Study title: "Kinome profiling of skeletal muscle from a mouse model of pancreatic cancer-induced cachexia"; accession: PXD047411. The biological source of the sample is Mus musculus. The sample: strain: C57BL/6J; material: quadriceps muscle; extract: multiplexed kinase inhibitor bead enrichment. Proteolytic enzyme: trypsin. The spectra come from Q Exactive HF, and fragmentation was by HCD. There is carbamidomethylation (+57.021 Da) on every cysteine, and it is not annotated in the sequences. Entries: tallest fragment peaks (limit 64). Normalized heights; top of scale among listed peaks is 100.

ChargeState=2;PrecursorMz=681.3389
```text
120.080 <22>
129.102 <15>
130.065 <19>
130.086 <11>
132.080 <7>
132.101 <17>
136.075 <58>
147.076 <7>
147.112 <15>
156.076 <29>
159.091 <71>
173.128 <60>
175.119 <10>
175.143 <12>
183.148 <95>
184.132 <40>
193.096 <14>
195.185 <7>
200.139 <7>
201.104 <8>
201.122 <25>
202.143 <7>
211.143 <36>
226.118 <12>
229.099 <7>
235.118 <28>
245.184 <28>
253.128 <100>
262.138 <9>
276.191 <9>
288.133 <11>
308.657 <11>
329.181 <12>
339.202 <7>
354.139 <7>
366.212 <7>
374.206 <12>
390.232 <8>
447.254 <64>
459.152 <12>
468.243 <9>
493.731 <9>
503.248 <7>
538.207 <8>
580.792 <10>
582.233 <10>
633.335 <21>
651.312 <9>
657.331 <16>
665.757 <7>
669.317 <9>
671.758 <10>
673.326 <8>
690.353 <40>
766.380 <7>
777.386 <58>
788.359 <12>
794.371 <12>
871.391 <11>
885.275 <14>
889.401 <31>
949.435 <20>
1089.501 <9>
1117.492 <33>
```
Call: GYTTIHDTPMLL (probable)
Mods: none
Formula: C61H96N14O19S
Theoretical neutral mass: 1360.6697 Da
Error: -4.7 ppm
Explained intensity: 17%
Bond coverage: 6 of 11
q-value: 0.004
Observed mass: 1360.663 Da
Order not fixed by the main ion series: G1-H6
Ions assigned:
- 132.101: y1
- 245.184: y2
- 673.326: b6
- 788.359: b7
- 889.401: b8
- 493.731: b9²⁺
- 1117.492: b10
- 871.391: b8-H2O
- 193.096: a2
- 1089.501: a10
- 136.075: imm(Y)